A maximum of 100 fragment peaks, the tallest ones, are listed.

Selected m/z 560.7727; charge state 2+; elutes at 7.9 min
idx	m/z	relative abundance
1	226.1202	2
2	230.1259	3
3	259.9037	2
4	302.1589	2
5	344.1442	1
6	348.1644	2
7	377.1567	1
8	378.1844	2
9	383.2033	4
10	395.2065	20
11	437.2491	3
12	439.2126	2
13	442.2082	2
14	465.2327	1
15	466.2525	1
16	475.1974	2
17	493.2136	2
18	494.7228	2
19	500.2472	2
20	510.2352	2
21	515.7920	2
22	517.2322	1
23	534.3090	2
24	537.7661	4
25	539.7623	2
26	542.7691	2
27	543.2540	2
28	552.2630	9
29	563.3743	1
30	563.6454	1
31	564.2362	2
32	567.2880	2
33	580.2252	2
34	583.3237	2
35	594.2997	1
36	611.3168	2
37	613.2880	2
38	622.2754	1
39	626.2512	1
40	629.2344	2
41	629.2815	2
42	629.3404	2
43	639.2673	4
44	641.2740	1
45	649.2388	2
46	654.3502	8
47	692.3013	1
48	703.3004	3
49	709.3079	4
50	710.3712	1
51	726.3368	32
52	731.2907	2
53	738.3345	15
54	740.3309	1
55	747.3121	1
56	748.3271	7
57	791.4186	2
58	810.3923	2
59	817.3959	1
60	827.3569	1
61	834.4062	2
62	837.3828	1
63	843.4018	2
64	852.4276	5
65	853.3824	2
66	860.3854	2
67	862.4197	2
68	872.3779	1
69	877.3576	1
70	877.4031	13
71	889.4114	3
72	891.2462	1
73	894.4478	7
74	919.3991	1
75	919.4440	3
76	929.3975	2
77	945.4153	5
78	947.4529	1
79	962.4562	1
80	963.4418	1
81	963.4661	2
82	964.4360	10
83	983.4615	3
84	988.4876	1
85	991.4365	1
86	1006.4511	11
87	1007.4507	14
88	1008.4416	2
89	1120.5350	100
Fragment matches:
- 395.2065: y3
- 510.2352: y4
- 639.2673: y5
- 738.3345: y6
- 894.4478: y7
- 383.2033: b3
- 611.3168: b5
- 726.3368: b6
- 889.4114: b7
- 378.1844: y3-NH3
- 493.2136: y4-NH3
- 877.4031: y7-NH3
- 439.2126: y7-NH3++
- 1006.4511: y8-NH3
- 594.2997: b5-NH3
- 709.3079: b6-NH3
- 872.3779: b7-NH3
- 929.3975: b8-NH3
- 583.3237: a5
- 552.2630: p-NH3++
- 1120.5350: p
- 344.1442: int(VED)
- 500.2472: int(RVED)
- 1007.4507: y8-NH3 13C
Peptide call: PERVEDYGR
Assignment confidence: very strong
Elemental formula: C47H73N15O17
Precursor mass error: -0.0 ppm
Backbone bonds with an ion: 6 of 8

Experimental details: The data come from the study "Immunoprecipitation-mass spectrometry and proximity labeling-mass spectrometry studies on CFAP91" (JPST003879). Source organism: Mus musculus. Sample conditions: method: nanoLC-MS/MS, timsTOF Pro. Protein cleavage by trypsin.